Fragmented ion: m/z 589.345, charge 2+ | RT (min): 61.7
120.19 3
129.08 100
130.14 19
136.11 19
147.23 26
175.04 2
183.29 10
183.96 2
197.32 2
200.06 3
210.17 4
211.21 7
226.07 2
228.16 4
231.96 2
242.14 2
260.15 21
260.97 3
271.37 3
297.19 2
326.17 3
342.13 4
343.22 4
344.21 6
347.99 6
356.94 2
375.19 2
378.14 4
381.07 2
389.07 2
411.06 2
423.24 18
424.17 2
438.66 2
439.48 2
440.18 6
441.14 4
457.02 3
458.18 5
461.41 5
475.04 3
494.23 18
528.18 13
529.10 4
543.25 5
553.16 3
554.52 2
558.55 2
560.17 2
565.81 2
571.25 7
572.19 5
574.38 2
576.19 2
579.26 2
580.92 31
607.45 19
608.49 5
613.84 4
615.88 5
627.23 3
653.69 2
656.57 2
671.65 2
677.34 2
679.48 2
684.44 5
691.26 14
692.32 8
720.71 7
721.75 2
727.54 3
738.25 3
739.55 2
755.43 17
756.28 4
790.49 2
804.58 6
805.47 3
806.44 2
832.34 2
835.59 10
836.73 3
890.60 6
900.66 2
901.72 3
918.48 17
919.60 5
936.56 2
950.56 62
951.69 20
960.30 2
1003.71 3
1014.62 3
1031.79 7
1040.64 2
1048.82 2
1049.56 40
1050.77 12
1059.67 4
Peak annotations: y1 = 147.23, y2 = 260.15, y3 = 423.24, y4 = 494.23, y5 = 607.45, y7 = 835.59, y8 = 950.56, y9 = 1049.56, b2 = 228.16, b3 = 343.22, b4 = 458.18, b5 = 571.25, b6 = 684.44, b7 = 755.43, b8 = 918.48, y1-H2O = 129.08, b2-H2O = 210.17, b2-NH3 = 211.21, b3-NH3 = 326.17, b4-H2O = 440.18, b9-NH3 = 1014.62, immonium Y = 136.11, y3 13C = 424.17, y5 13C = 608.49, b7 13C = 756.28, y7 13C = 836.73, b8 13C = 919.60, y8 13C = 951.69
First choice: KVDDIIAYLK (confidence 0.99)
Calculated monoisotopic mass: 1176.6754 Da | Explained intensity: 60% | Residues the ladder does not order: none

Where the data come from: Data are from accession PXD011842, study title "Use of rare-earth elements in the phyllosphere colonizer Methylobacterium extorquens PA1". The biological source of the sample is Methylorubrum extorquens PA1. The digest was prepared with trypsin. The mass spectrometer used was Orbitrap Fusion, with HCD as the fragmentation method. MS2 resolution: low (0.5 m/z tolerance).